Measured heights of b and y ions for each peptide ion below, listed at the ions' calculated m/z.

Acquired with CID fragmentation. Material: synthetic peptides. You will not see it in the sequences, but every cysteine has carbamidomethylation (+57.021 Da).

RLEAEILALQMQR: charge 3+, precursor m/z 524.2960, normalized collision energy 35
152.092 1 y2^2+
175.119 5 y1
200.121 1 b3^2+
270.192 1 b2
281.642 3 y4^2+
300.161 1 b5^2+
303.178 14 y2
338.184 9 y5^2+
356.703 4 b6^2+
373.703 9 y6^2+
399.235 3 b3
413.245 30 b7^2+
430.245 7 y7^2+
434.218 31 y3
448.764 47 b8^2+
470.272 1 b4
505.306 100 b9^2+
551.308 1 y9^2+
562.277 33 y4
569.335 16 b10^2+
586.826 2 y10^2+
599.315 5 b5
634.855 18 b11^2+
651.348 2 y11^2+
675.361 23 y5
698.884 24 b12^2+
712.399 17 b6
746.398 24 y6
825.483 8 b7
859.482 2 y7
896.520 20 b8
972.566 1 y8
1009.604 3 b9
1101.609 1 y9
1137.663 1 b10

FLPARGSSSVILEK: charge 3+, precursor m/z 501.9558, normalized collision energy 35
147.113 1 y1
195.123 1 y3^2+
261.160 12 b2
276.155 1 y2
293.179 1 b5^2+
301.200 1 y5^2+
344.716 1 y6^2+
358.213 1 b3
365.206 1 b7^2+
388.232 1 y7^2+
389.239 1 y3
429.250 1 b4
452.238 1 b9^2+
460.258 1 y9^2+
538.309 1 y10^2+
558.314 1 b11^2+
573.828 1 y11^2+
585.351 1 b5
601.392 1 y5
614.856 1 b12^2+
622.354 100 y12^2+
642.372 1 b6
678.896 1 y13^2+
679.377 1 b13^2+
688.424 1 y6
729.404 1 b7
775.456 1 y7
816.436 1 b8
862.488 1 y8
903.468 1 b9
919.509 1 y9
1115.621 1 b11
1146.648 1 y11

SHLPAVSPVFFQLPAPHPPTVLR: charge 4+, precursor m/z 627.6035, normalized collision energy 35
225.098 1 b2
288.203 1 y2
293.190 1 y5^2+
303.174 1 b6^2+
306.184 1 y8^3+
329.863 1 y9^3+
338.182 1 b3
341.716 2 y6^2+
346.690 1 b7^2+
362.214 1 y10^3+
387.271 1 y3
395.216 5 b8^2+
399.908 2 y11^3+
410.245 1 y7^2+
435.235 2 b4
442.594 2 y12^3+
444.751 7 b9^2+
458.772 4 y8^2+
488.319 1 y4
491.617 8 y13^3+
494.290 1 y9^2+
506.272 1 b5
518.285 9 b10^2+
540.640 15 y14^3+
542.817 100 y10^2+
585.372 2 y5
591.819 17 b11^2+
599.359 42 y11^2+
605.341 10 b6
606.014 42 y16^3+
609.330 26 b17^3+
641.681 1 b18^3+
655.848 12 b12^2+
663.388 16 y12^2+
668.047 1 y18^3+
674.032 4 b19^3+
682.425 1 y6
692.373 9 b7
707.714 1 b20^3+
712.390 37 b13^2+
724.077 4 y20^3+
736.922 26 y13^2+
761.772 5 y21^3+
778.432 2 b22^3+
789.425 1 b8
796.435 2 b15^2+
807.458 1 y22^3+
810.456 34 y14^2+
819.484 3 y7
844.962 1 b16^2+
859.991 5 y15^2+
888.494 9 b9
908.517 6 y16^2+
913.491 1 b17^2+
916.536 1 y8
952.033 1 y17^2+
1001.567 1 y18^2+
1010.544 1 b19^2+
1035.562 3 b10
1061.068 1 b20^2+
1084.626 1 y10
1085.612 1 y20^2+
1110.602 1 b21^2+
1182.631 1 b11
1210.684 1 y22^2+
1310.689 1 b12
1325.769 1 y12
1423.773 1 b13

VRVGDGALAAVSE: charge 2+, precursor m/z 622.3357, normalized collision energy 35
235.092 41 y2
256.177 3 b2
328.180 1 b7^2+
334.161 11 y3
355.245 3 b3
384.722 1 b8^2+
405.198 9 y4
412.267 1 b4
420.240 10 b9^2+
455.759 60 b10^2+
476.235 9 y5
505.293 65 b11^2+
527.294 6 b5
548.809 51 b12^2+
572.801 1 y12^2+
584.315 2 b6
589.319 5 y6
655.352 10 b7
660.356 1 y7
717.378 2 y8
768.436 20 b8
832.405 1 y9
839.473 37 b9
889.426 4 y10
910.510 65 b10
988.495 6 y11
1009.579 100 b11
1096.611 6 b12
1144.596 1 y12

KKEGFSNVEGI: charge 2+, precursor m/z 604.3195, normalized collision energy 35
189.123 5 y2
257.197 4 b2
318.166 6 y3
339.184 1 b6^2+
386.240 5 b3
396.206 2 b7^2+
417.234 4 y4
443.261 6 b4
445.740 8 b8^2+
510.261 100 b9^2+
531.277 3 y5
538.772 31 b10^2+
540.272 1 y10^2+
590.330 22 b5
618.309 3 y6
677.362 9 b6
765.378 2 y7
791.405 12 b7
822.399 5 y8
890.473 53 b8
951.442 8 y9
1019.516 23 b9
1076.537 4 b10
1079.537 13 y10

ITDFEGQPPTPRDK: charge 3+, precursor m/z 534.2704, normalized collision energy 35
215.139 8 b2
258.150 1 y4^2+
262.140 1 y2
308.674 1 y5^2+
330.166 2 b3
357.201 1 y6^2+
405.727 5 y7^2+
418.241 1 y3
477.234 2 b4
498.267 9 y9^2+
515.294 7 y4
562.788 11 y10^2+
606.277 3 b5
636.323 18 y11^2+
663.298 1 b6
670.336 5 b12^2+
693.836 100 y12^2+
713.394 1 y6
727.849 1 b13^2+
744.360 34 y13^2+
791.357 2 b7
810.447 2 y7
888.410 1 b8
938.505 1 y8
995.527 1 y9

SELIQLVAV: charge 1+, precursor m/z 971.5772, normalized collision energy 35
330.166 3 b3
401.276 2 y4
443.250 2 b4
529.334 4 y5
571.309 5 b5
642.419 3 y6
684.393 25 b6
755.503 16 y7
783.461 100 b7
854.498 88 b8
884.545 1 y8

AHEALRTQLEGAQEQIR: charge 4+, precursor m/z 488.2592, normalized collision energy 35
169.577 1 b3^2+
175.119 6 y1
205.095 1 b4^2+
208.634 1 y3^2+
209.103 2 b2
260.477 2 b7^3+
273.156 4 y4^2+
288.203 13 y2
303.163 1 b8^3+
337.185 23 y5^2+
338.146 3 b3
339.688 3 b6^2+
372.704 3 y6^2+
383.872 8 b10^3+
390.212 1 b7^2+
401.214 4 y7^2+
402.879 17 b11^3+
409.183 2 b4
416.262 29 y3
426.558 36 b12^3+
454.241 9 b8^2+
469.244 48 b13^3+
476.923 9 y12^3+
510.783 10 b9^2+
512.258 40 b14^3+
522.267 1 b5
522.278 1 y9^2+
538.297 2 y14^3+
545.304 52 y4
554.945 9 b15^3+
575.304 43 b10^2+
581.311 4 y15^3+
586.307 2 y10^2+
592.639 4 b16^3+
603.815 62 b11^2+
639.333 100 b12^2+
673.363 19 y5
678.368 2 b6
703.363 31 b13^2+
744.400 1 y6
767.884 5 b14^2+
771.423 1 y13^2+
779.416 1 b7
801.421 1 y7
831.913 3 b15^2+
871.463 1 y15^2+
888.455 1 b16^2+
907.474 1 b8
930.464 1 y8
939.993 1 y16^2+
1020.559 1 b9
1149.601 1 b10
1171.607 1 y10
1277.660 1 b12

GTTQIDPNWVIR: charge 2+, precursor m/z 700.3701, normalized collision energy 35
260.124 1 b3
288.203 5 y2
387.271 12 y3
388.183 5 b4
392.727 1 y6^2+
450.240 1 y7^2+
501.267 22 b5
506.782 1 y8^2+
570.812 8 y9^2+
573.351 3 y4
616.294 19 b6
621.336 18 y10^2+
671.859 1 y11^2+
687.394 2 y5
713.346 1 b7
784.446 59 y6
827.389 2 b8
899.473 100 y7
1012.557 31 y8
1013.469 22 b9
1112.537 5 b10
1140.616 2 y9
1225.621 7 b11
1241.664 1 y10

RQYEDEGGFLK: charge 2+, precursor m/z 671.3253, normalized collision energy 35
260.197 10 y2
261.158 1 y5^2+
285.167 1 b2
346.654 1 b5^2+
383.193 1 y7^2+
407.265 4 y3
411.175 3 b6^2+
439.686 2 b7^2+
448.230 3 b3
464.287 2 y4
468.196 4 b8^2+
521.308 26 y5
541.731 4 b9^2+
577.273 15 b4
593.275 1 y10^2+
598.273 2 b10^2+
650.351 86 y6
692.300 100 b5
765.378 13 y7
821.342 32 b6
878.364 6 b7
894.420 3 y8
935.385 34 b8
1057.484 6 y9
1082.454 62 b9
1185.542 8 y10
1195.538 59 b10

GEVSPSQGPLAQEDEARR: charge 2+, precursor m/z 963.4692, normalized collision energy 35
286.140 1 b3
331.220 1 y2
373.172 2 b4
402.257 6 y3
470.225 1 b5
531.300 26 y4
544.278 1 y9^2+
557.257 1 b6
592.805 3 y10^2+
621.315 7 y11^2+
646.327 8 y5
685.315 5 b7
685.345 5 y12^2+
728.861 1 y13^2+
742.337 2 b8
775.369 2 y6
777.387 30 y14^2+
820.903 14 y15^2+
839.389 2 b9
870.437 100 y16^2+
876.413 2 b17^2+
903.428 2 y7
934.958 4 y17^2+
952.473 1 b10
974.465 1 y8
1023.511 10 b11
1087.549 1 y9
1151.569 3 b12
1184.602 3 y10
1241.623 3 y11
1280.612 3 b13
1369.682 1 y12
1395.639 16 b14
1456.714 1 y13
1524.681 1 b15
1553.767 1 y14
1595.718 1 b16
1739.867 1 y16
1751.819 6 b17

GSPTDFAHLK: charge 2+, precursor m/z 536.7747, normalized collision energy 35
242.114 1 b3
260.197 1 y2
308.184 1 y5^2+
343.161 1 b4
365.698 1 y6^2+
397.256 1 y3
407.180 1 b8^2+
416.222 1 y7^2+
458.188 1 b5
464.748 100 y8^2+
468.293 2 y4
508.264 1 y9^2+
605.257 1 b6
615.361 4 y5
676.294 1 b7
730.388 4 y6
813.353 2 b8
831.436 3 y7
926.437 1 b9
928.489 4 y8

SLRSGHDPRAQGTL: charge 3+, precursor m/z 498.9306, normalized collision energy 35
179.116 1 b3^2+
201.123 1 b2
233.150 2 y2
290.171 3 y3
319.672 22 b6^2+
323.188 1 y6^2+
357.224 1 b3
371.714 8 y7^2+
377.186 96 b7^2+
418.230 1 y4
425.712 1 b8^2+
429.227 1 y8^2+
444.257 1 b4
489.267 1 y5
503.762 1 b9^2+
526.268 1 y10^2+
539.281 3 b10^2+
569.784 1 y11^2+
603.310 17 b11^2+
631.821 26 b12^2+
638.337 5 b6
645.368 1 y6
647.834 3 y12^2+
682.345 100 b13^2+
704.376 1 y13^2+
742.421 50 y7
753.364 68 b7
850.417 1 b8
857.448 6 y8

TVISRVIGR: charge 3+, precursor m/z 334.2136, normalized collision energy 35
173.116 20 y3^2+
175.119 1 y1
201.123 13 b2
232.140 1 y2
279.174 1 b5^2+
300.701 1 y5^2+
314.207 1 b3
328.708 1 b6^2+
344.217 4 y6^2+
345.224 1 y3
385.250 1 b7^2+
400.759 100 y7^2+
401.239 100 b4
413.761 1 b8^2+
444.293 1 y4
450.293 2 y8^2+
557.341 1 b5
656.409 1 b6